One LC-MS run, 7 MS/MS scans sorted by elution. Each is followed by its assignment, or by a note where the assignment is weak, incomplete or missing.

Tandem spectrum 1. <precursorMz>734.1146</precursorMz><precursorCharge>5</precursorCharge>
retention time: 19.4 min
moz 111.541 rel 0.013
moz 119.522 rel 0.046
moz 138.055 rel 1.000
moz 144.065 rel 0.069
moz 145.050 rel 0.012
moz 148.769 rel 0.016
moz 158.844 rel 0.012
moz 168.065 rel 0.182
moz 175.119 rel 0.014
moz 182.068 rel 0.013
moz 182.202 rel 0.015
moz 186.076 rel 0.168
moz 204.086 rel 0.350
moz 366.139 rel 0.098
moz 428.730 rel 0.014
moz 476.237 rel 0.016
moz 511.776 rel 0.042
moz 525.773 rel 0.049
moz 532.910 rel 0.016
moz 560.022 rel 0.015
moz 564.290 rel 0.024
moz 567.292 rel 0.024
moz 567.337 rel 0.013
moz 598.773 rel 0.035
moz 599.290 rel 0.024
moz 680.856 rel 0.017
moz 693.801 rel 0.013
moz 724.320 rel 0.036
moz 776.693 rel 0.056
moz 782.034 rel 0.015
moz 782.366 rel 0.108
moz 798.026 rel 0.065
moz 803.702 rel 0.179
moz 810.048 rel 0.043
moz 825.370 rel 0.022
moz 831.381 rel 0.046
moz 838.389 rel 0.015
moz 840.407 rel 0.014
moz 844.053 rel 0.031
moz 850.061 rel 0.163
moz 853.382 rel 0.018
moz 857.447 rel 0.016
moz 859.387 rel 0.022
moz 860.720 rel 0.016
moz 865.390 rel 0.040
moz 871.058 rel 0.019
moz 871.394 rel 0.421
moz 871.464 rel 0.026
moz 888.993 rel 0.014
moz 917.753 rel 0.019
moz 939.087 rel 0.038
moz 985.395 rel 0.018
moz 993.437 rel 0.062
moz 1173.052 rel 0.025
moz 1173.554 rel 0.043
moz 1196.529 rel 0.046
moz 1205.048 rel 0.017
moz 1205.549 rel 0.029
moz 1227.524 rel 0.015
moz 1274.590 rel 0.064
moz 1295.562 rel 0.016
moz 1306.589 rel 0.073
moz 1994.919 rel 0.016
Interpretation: [TMTpro]-RHEEGHM[Oxidation]LN[Glycan:HexNAc3Hex4]C[Carbamidomethyl]TC[Carbamidomethyl]FGQGR - 90%
Ions assigned: 138.055: HexNAc fragment oxonium | 144.065: HexNAc fragment oxonium | 168.065: HexNAc-2H2O oxonium | 175.119: y1 | 186.076: HexNAc-H2O oxonium | 204.086: HexNAc oxonium | 366.139: HexHexNAc oxonium | 428.730: b4++ | 525.773: b6++ | 564.290: y5 | 599.290: b7++ | 724.320: y6 | 803.702: Y0+++ | 825.370: y7 | 871.394: Y1+++ | 939.087: Y2+++ | 985.395: y8 | 1205.048: Y0++ | 1205.549: Y0++ 13C | 1295.562: y11-CH4SO | 1306.589: Y1++

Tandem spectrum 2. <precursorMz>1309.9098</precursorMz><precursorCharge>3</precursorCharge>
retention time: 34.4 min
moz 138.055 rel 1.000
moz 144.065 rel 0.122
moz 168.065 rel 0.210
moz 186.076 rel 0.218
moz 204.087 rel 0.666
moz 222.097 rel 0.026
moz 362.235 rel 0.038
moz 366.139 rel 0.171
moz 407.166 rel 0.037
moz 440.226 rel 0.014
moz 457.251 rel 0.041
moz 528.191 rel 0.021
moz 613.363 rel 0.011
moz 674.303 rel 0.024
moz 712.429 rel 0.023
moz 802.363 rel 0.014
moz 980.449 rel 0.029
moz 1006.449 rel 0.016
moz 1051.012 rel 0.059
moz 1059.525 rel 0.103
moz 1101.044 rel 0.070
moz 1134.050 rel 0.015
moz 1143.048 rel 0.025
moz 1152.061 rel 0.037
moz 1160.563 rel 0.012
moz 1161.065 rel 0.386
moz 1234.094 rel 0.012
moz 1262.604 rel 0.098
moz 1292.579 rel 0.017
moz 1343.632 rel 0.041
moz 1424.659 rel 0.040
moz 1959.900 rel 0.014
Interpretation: [TMTpro]-GPPGVN[Glycan:HexNAc5Hex4Fuc1]GTQGFQGC[Carbamidomethyl]PGQR - 90%
Ions assigned: 138.055: HexNAc fragment oxonium | 144.065: HexNAc fragment oxonium | 168.065: HexNAc-2H2O oxonium | 186.076: HexNAc-H2O oxonium | 204.087: HexNAc oxonium | 362.235: b1 | 366.139: HexHexNAc oxonium | 440.226: y4-NH3 | 457.251: y4 | 528.191: Hex2HexNAc oxonium | 613.363: b4 | 674.303: y6 | 712.429: b5 | 802.363: y7 | 1006.449: y9 | 1059.525: Y0++ | 1161.065: Y1++ | 1234.094: Y1+Fuc++ | 1262.604: Y2++ | 1292.579: y12 | 1343.632: Y3++ | 1424.659: Y4++

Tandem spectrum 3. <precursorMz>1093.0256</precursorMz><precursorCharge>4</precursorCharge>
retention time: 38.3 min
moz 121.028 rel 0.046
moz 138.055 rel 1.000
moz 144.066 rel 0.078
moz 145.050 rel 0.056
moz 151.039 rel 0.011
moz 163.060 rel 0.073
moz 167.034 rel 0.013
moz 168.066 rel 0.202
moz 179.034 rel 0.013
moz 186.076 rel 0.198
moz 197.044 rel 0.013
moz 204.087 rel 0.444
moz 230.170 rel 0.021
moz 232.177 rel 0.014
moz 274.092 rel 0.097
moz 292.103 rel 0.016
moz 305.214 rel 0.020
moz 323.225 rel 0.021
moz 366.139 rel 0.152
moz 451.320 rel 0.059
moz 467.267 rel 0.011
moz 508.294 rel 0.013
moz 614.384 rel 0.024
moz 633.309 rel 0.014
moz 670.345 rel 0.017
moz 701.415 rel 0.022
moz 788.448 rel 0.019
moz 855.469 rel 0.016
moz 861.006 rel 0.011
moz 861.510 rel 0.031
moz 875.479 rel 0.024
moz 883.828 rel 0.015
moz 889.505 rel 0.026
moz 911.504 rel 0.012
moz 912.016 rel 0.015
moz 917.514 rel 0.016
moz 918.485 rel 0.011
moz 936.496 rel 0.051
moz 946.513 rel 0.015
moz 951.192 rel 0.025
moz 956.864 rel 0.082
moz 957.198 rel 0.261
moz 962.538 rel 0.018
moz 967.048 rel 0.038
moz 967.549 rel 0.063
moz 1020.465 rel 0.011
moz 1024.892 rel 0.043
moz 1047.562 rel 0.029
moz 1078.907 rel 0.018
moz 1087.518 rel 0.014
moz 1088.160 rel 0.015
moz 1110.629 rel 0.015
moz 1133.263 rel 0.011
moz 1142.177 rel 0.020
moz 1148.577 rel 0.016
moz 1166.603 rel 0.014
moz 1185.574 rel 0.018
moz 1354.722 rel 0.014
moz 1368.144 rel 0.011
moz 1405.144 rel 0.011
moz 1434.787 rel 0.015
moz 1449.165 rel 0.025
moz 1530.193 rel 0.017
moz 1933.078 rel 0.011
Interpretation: no confident match

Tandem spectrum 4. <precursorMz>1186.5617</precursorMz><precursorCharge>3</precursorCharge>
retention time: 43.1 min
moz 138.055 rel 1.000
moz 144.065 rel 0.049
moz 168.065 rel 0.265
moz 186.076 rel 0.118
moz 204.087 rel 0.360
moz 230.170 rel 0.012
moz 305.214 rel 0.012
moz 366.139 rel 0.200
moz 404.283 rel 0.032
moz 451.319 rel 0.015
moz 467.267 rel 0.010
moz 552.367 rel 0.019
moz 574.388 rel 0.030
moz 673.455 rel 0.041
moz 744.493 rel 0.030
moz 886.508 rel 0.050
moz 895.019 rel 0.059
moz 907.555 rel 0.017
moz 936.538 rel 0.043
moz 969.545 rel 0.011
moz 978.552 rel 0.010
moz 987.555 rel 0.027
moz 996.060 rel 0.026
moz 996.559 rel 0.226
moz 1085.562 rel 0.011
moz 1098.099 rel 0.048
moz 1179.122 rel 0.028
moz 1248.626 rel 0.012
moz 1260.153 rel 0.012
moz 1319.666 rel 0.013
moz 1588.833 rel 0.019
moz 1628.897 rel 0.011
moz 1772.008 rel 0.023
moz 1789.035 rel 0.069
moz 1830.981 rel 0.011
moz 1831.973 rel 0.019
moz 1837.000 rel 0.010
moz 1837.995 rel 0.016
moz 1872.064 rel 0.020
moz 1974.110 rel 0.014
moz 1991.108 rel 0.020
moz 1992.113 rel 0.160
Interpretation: [TMTpro]-VGLVAYSNETK[TMTpro] plus an N-glycan near 1769 Da; its composition is open - 90%
Ions assigned: 138.055: HexNAc fragment oxonium | 144.065: HexNAc fragment oxonium | 168.065: HexNAc-2H2O oxonium | 186.076: HexNAc-H2O oxonium | 204.087: HexNAc oxonium | 305.214: whole tag | 366.139: HexHexNAc oxonium | 404.283: b1 | 451.319: y1 | 552.367: y2 | 574.388: b3 | 673.455: b4 | 744.493: b5 | 895.019: Y0++ | 907.555: b6 | 996.559: Y1++ | 1098.099: Y2++ | 1179.122: Y3++ | 1260.153: Y4++ | 1789.035: Y0 | 1992.113: Y1

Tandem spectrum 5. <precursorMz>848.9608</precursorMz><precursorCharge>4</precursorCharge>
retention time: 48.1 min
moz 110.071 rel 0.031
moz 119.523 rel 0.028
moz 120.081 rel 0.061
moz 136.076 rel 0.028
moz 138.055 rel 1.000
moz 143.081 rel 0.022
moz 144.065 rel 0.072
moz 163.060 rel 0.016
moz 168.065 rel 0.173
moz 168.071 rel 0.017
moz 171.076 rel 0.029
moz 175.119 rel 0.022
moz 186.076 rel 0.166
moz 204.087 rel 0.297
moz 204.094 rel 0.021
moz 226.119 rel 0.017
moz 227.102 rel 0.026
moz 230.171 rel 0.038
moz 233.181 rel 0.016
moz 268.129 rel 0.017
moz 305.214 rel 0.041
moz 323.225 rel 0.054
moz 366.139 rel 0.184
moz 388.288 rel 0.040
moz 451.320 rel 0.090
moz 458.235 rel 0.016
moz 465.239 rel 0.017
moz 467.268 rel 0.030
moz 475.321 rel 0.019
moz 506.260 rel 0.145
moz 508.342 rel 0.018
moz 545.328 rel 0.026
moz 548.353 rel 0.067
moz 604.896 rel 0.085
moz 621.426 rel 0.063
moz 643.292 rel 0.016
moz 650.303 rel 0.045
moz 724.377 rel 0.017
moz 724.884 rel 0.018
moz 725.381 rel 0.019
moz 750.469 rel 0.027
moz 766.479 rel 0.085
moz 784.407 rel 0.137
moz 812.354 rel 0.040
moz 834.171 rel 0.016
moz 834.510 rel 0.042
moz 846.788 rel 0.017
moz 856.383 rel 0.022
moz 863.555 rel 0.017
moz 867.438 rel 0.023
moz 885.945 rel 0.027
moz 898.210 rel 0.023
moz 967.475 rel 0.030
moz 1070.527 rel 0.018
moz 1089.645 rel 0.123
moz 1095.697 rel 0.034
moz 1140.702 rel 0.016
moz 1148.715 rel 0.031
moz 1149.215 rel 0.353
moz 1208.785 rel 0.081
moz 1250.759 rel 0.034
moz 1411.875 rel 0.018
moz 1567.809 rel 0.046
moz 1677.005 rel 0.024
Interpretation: [TMTpro]-K[TMTpro]SATVIPEIEGIK[TMTpro] with O-linked sugar of composition HexNAc3Hex3 (+1095.397 Da); the site is not settled - 90%
Ions assigned: 138.055: HexNAc fragment oxonium | 144.065: HexNAc fragment oxonium | 168.065: HexNAc-2H2O oxonium | 186.076: HexNAc-H2O oxonium | 204.087: HexNAc oxonium | 227.102: internal PE | 305.214: whole tag | 366.139: HexHexNAc oxonium | 451.320: y1 | 545.328: y7++ | 548.353: b5++ | 604.896: b6++ | 621.426: y3 | 750.469: y4 | 766.479: Y0+++ | 834.171: Y1+++ | 834.510: Y1+++ 13C | 863.555: y5 | 1089.645: y7 | 1095.697: b5 | 1149.215: Y0++ | 1208.785: b6 | 1250.759: Y1++ | 1677.005: b10

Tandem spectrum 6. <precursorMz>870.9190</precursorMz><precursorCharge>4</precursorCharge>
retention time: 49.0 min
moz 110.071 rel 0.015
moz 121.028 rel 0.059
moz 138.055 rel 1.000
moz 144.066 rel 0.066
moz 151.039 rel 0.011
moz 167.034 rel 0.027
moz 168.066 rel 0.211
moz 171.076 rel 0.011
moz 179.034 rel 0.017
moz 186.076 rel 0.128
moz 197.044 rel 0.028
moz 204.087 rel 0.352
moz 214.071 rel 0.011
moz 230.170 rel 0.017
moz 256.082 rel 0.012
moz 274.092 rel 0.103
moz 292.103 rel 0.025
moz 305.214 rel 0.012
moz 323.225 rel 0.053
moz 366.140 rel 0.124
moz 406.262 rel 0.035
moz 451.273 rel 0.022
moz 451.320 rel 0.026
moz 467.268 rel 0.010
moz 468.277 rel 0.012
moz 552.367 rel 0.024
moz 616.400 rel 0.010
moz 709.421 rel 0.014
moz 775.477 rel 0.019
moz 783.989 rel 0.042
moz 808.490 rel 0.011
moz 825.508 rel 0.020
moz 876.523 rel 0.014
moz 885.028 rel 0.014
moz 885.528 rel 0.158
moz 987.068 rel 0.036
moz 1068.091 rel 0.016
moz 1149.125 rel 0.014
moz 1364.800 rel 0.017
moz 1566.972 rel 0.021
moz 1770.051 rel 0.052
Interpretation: [TMTpro]-TPLTAN[Glycan:HexNAc4Hex5NeuAc1]ITK[TMTpro] - 90%
Ions assigned: 138.055: HexNAc fragment oxonium | 144.066: HexNAc fragment oxonium | 168.066: HexNAc-2H2O oxonium | 186.076: HexNAc-H2O oxonium | 204.087: HexNAc oxonium | 274.092: NeuAc-H2O oxonium | 292.103: NeuAc oxonium | 305.214: whole tag | 366.140: HexHexNAc oxonium | 406.262: b1 | 451.320: y1 | 552.367: y2 | 616.400: b3 | 783.989: Y0++ | 885.528: Y1++ | 987.068: Y2++ | 1068.091: Y3++ | 1149.125: Y4++ | 1566.972: Y0 | 1770.051: Y1

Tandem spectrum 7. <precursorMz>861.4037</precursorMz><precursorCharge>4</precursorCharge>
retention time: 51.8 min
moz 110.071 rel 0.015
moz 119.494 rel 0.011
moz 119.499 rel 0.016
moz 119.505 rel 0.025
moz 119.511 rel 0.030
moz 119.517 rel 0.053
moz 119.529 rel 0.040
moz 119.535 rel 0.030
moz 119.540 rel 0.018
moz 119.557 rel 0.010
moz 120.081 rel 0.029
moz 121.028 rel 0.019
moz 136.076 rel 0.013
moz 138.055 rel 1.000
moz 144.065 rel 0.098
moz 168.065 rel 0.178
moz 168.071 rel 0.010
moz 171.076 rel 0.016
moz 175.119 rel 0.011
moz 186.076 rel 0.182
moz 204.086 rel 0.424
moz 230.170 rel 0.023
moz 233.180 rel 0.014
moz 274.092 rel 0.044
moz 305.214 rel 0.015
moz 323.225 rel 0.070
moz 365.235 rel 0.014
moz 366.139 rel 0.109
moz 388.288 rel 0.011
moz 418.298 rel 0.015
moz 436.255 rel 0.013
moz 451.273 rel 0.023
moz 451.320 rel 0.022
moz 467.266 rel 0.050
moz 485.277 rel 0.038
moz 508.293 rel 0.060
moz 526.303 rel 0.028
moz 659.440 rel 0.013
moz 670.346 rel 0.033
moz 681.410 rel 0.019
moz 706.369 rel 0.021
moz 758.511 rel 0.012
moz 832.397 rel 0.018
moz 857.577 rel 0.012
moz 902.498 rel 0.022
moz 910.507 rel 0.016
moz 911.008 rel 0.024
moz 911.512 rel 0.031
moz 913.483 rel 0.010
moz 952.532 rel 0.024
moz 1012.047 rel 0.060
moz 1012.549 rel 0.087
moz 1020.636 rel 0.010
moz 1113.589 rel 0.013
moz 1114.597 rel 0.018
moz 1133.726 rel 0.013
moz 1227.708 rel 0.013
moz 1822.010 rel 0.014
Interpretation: [TMTpro]-MLEAYN[Glycan:HexNAc4Hex5]LTEK[TMTpro] - 90%
Ions assigned: 136.076: imm Y | 138.055: HexNAc fragment oxonium | 144.065: HexNAc fragment oxonium | 168.065: HexNAc-2H2O oxonium | 186.076: HexNAc-H2O oxonium | 204.086: HexNAc oxonium | 305.214: whole tag | 366.139: HexHexNAc oxonium | 436.255: b1 | 451.320: y1 | 681.410: y3 | 910.507: Y0++ | 911.008: Y0++ 13C | 911.512: Y0++ 13C2 | 1012.047: Y1++ | 1012.549: Y1++ 13C | 1113.589: Y2++

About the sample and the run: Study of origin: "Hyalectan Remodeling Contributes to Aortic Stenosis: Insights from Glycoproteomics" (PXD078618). Origin (species): Homo sapiens. The sample: material: aortic valve leaflet; extract: guanidine HCl extract, glycopeptide enriched (HILIC-Z); multiplexed groups: control valve, noncalcified and calcified regions of diseased valve, pooled reference. Enzymatic digestion was performed using trypsin. Measured on Orbitrap Ascend (HCD).